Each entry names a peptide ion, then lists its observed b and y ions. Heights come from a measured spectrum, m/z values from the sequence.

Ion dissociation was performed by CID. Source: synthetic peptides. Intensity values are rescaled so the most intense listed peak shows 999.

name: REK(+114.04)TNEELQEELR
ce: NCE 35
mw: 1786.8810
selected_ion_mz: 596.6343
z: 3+
mz: [175.119, 264.648, 286.151, 288.203, 315.172, 337.677, 372.193, 394.219, 417.246, 436.715, 458.740, 501.236, 523.262, 528.289, 546.288, 557.778, 580.283, 621.807, 629.337, 630.807, 674.347, 686.329, 743.379, 750.850, 787.431, 807.392, 816.397, 872.422, 916.473, 1001.465, 1045.516, 1114.549]
intensity: [30, 20, 70, 260, 30, 60, 80, 110, 220, 120, 30, 470, 30, 90, 769, 549, 40, 180, 110, 50, 999, 170, 130, 310, 539, 180, 100, 60, 170, 120, 30, 60]
label: ["y1", "b3^2", "b2", "y2", "b4^2", "y5^2", "b5^2", "y6^2", "y3", "b6^2", "y7^2", "b7^2", "y8^2", "b3", "y4", "b8^2", "y9^2", "b9^2", "b4", "y10^2", "y5", "b10^2", "b5", "b11^2", "y6", "b12^2", "y12^2", "b6", "y7", "b7", "y8", "b8"]

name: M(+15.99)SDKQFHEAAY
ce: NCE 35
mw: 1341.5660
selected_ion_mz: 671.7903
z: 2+
mz: [235.075, 253.118, 324.155, 350.102, 445.695, 453.198, 478.197, 497.243, 510.216, 545.735, 554.757, 581.253, 590.257, 606.255, 737.325, 753.324, 865.384, 890.383, 993.479, 1019.425, 1108.506]
intensity: [30, 30, 20, 40, 70, 30, 40, 20, 320, 609, 20, 999, 140, 30, 30, 50, 20, 90, 30, 40, 10]
label: ["b2", "y2", "y3", "b3", "b7^2", "y4", "b4", "y8^2", "b8^2", "b9^2", "y9^2", "b10^2", "y5", "b5", "y6", "b6", "y7", "b7", "y8", "b8", "y9"]

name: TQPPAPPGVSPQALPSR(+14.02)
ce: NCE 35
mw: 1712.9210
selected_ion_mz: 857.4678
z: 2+
mz: [373.219, 495.256, 610.343, 742.915, 869.484, 1219.679, 1341.716, 1387.769, 1484.822]
intensity: [10, 10, 40, 999, 20, 70, 10, 10, 10]
label: ["y3", "b5", "y12^2", "y15^2", "y8", "y12", "b14", "y14", "y15"]

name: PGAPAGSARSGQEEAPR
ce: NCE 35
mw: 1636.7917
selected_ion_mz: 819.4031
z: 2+
mz: [272.172, 323.171, 343.209, 394.208, 451.230, 455.230, 472.251, 538.262, 550.776, 583.781, 594.292, 601.294, 609.299, 622.803, 648.302, 683.821, 706.847, 729.353, 732.347, 742.366, 765.400, 770.877, 786.374, 852.432, 873.406, 909.454, 1029.507, 1037.512, 1166.555, 1244.598, 1295.597, 1366.635, 1463.687]
intensity: [127, 16, 571, 32, 32, 32, 523, 16, 32, 48, 48, 63, 32, 79, 63, 95, 317, 48, 32, 159, 222, 143, 206, 48, 412, 48, 32, 111, 761, 16, 999, 365, 79]
label: ["y2", "b4", "y3", "b5", "b6", "b11^2", "y4", "b7", "y10^2", "b13^2", "y11^2", "y5", "b8", "y12^2", "b14^2", "b15^2", "y14^2", "y6", "b16^2", "y15^2", "b9", "y16^2", "y7", "b10", "y8", "b11", "y9", "b12", "b13", "y12", "b14", "b15", "b16"]

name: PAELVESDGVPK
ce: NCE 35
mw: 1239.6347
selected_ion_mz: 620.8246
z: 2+
mz: [244.166, 298.140, 343.234, 400.255, 411.224, 510.292, 515.282, 602.314, 639.335, 726.367, 731.357, 830.425, 841.394, 898.415, 943.509, 997.484, 1072.552, 1094.536, 1143.589]
intensity: [519, 340, 30, 180, 450, 340, 90, 270, 130, 50, 999, 889, 190, 90, 400, 759, 420, 20, 130]
label: ["y2", "b3", "y3", "y4", "b4", "b5", "y5", "y6", "b6", "b7", "y7", "y8", "b8", "b9", "y9", "b10", "y10", "b11", "y11"]

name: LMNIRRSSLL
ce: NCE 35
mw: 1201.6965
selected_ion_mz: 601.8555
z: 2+
mz: [245.186, 359.175, 366.230, 392.734, 422.772, 436.250, 472.259, 479.766, 536.308, 545.313, 575.351, 628.360]
intensity: [40, 40, 10, 20, 40, 30, 30, 110, 220, 999, 60, 30]
label: ["y2", "b3", "y6^2", "b6^2", "y7^2", "b7^2", "b4", "b8^2", "b9^2", "y9^2", "y5", "b5"]

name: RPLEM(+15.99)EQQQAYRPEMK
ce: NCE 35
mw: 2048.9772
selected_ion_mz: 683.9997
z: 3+
mz: [254.161, 278.153, 367.245, 386.687, 412.210, 450.716, 496.288, 504.249, 514.745, 575.787, 578.774, 614.293, 639.817, 643.323, 660.350, 772.366, 773.875, 777.856, 822.402, 823.413, 886.923, 894.450, 898.919, 900.424, 947.445, 952.443, 1022.509, 1028.483, 1150.567]
intensity: [19, 154, 19, 19, 19, 38, 58, 58, 77, 19, 38, 77, 96, 77, 58, 77, 77, 19, 38, 115, 999, 135, 38, 77, 58, 230, 77, 19, 19]
label: ["b2", "y2", "b3", "b6^2", "y6^2", "b7^2", "b4", "y4", "b8^2", "y9^2", "b9^2", "b10^2", "y10^2", "b5", "y5", "b6", "b12^2", "y12^2", "b13^2", "y6", "b14^2", "y7", "y14^2", "b7", "y15^2", "b15^2", "y8", "b8", "y9"]